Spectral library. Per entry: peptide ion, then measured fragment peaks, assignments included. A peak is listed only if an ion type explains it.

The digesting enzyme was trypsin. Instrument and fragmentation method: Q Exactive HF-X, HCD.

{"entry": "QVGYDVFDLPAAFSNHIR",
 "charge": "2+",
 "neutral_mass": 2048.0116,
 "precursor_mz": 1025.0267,
 "Mz": [120.083,136.077,175.121,187.110,193.099,200.142,210.126,211.111,215.105,221.095,228.137,267.148,268.132,279.101,285.160,288.207,336.123,362.174,420.230,425.267,430.214,431.198,435.193,448.222,477.203,506.776,539.312,545.242,546.227,626.346,634.327,644.311,645.297,662.324,694.365,773.416,791.383,792.362,809.397,844.454,906.411,911.461,915.498,924.416,995.523,1012.545,1016.020,1016.518,1019.497,1037.502,1108.598,1125.630,1223.631,1240.659,1387.730,1486.797,1601.826,1821.921],
 "i": [24,101,78,15,24,150,25,24,18,19,97,28,15,27,60,38,190,32,27,36,25,78,89,28,38,35,28,126,328,96,25,45,158,46,16,105,18,36,18,79,68,35,65,43,46,999,230,313,30,32,15,282,15,231,269,98,76,55],
 "label": ["Imm-F","Imm-Y","y1","internal-DV-CO","internal-GY-CO","a2","b2-H2O","b2-NH3","internal-DV","internal-GY","b2","b3-H2O","b3-NH3","internal-YD","b3","y2","internal-GYD","internal-DVF","a4","y3","b4-H2O","b4-NH3","internal-VGYD","b4","internal-DVFD","y9(2+)","y4","b5-H2O","b5-NH3","y5","a6","b6-H2O","b6-NH3","b6","y12(2+)","y6","b7-H2O","b7-NH3","b7","y7","b8-H2O","y16(2+)","y8","b8","y9-NH3","y9","precursor-H2O(2+)","precursor-NH3(2+)","b9-H2O","b9","y10-NH3","y10","y11-NH3","y11","y12","y13","y14","y16"]}
Confidence in the match: 99%

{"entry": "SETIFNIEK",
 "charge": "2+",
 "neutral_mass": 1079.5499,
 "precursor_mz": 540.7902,
 "Mz": [102.057,120.083,129.104,130.088,147.115,189.090,217.085,276.159,300.122,318.133,375.208,503.290,650.359,763.447,864.493],
 "i": [24,999,106,69,117,131,103,21,37,27,19,23,119,39,79],
 "label": ["Imm-E","Imm-F","y1-H2O","y1-NH3","y1","a2","b2","y2","b3-H2O","b3","internal-IFN","y4","y5","y6","y7"]}
Confidence in the match: 99%

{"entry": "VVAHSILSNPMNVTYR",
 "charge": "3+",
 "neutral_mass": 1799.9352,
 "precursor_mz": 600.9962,
 "Mz": [110.073,136.077,143.120,171.115,171.151,173.131,175.121,199.147,201.108,201.126,202.085,209.106,229.102,338.186,343.147,407.247,432.213,439.235,440.726,452.258,461.268,494.278,509.793,538.306,589.355,607.365,635.321,652.349,720.450,783.390,789.470,807.481,880.444,893.526,903.517,921.527],
 "i": [78,208,43,54,155,87,142,131,114,60,42,41,59,60,95,86,63,249,388,46,68,125,37,218,126,190,77,999,200,273,136,62,417,35,210,318],
 "label": ["Imm-H","Imm-Y","internal-VA-CO","internal-VA","a2","internal-SI-CO","y1","b2","internal-PM-CO","internal-SI","internal-SN","internal-AH","internal-PM","y2","internal-NPM","b4","y7-NH3(2+)","y3","y7(2+)","b9-H2O(2+)","b9(2+)","b5","b10(2+)","y4","b6-H2O","b6","y5-NH3","y5","b7","y6","b8-H2O","b8","y7","a9","b9-H2O","b9"]}
Confidence in the match: 99%

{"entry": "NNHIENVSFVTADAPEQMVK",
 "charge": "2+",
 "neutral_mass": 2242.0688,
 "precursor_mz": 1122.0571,
 "Mz": [110.073,120.083,129.104,130.088,147.115,223.158,227.106,246.183,251.153,338.160,348.146,349.129,355.165,366.157,377.226,380.197,451.245,462.213,479.242,486.205,488.263,494.241,505.287,585.273,591.257,608.287,634.334,705.305,722.331,731.384,793.409,802.422,804.372,821.400,890.418,891.415,908.434,917.448,988.491,1008.017,1037.499,1055.505,1065.023,1089.537,1113.544,1137.547,1154.573,1188.608,1237.607,1255.617,1308.640,1326.657,1335.678,1422.710,1441.686,1495.695,1512.715,1521.784,1635.813,1636.824,1747.844,1764.874,1877.950],
 "i": [188,148,81,48,107,55,54,132,130,49,364,192,247,999,113,40,146,112,680,94,41,38,155,83,95,349,38,108,311,758,125,718,235,738,75,83,139,202,197,248,144,118,35,488,451,89,261,263,37,66,39,65,183,646,172,49,175,110,131,149,41,234,62],
 "label": ["Imm-H","Imm-F","y1-H2O","y1-NH3","y1","internal-HI-CO","internal-PE","y2","internal-HI","a3","b3-H2O","b3-NH3","internal-PEQ","b3","y3","internal-HIE","a4","b4-NH3","b4","internal-PEQM","y4-NH3","internal-NHIE","y4","internal-PEQMV","b5-NH3","b5","y5","b6-NH3","b6","y6","a7","y7","b7-NH3","b7","b8-H2O","b8-NH3","b8","y8","y9","y18(2+)","b9-H2O","b9","y19(2+)","y10","precursor-NH3(2+)","b10-NH3","b10","y11","b11-H2O","b11","b12-H2O","b12","y12","y13","b13","b14-NH3","b14","y14","y15","y15 isotope","y16-NH3","y16","y17"]}
Confidence in the match: 99%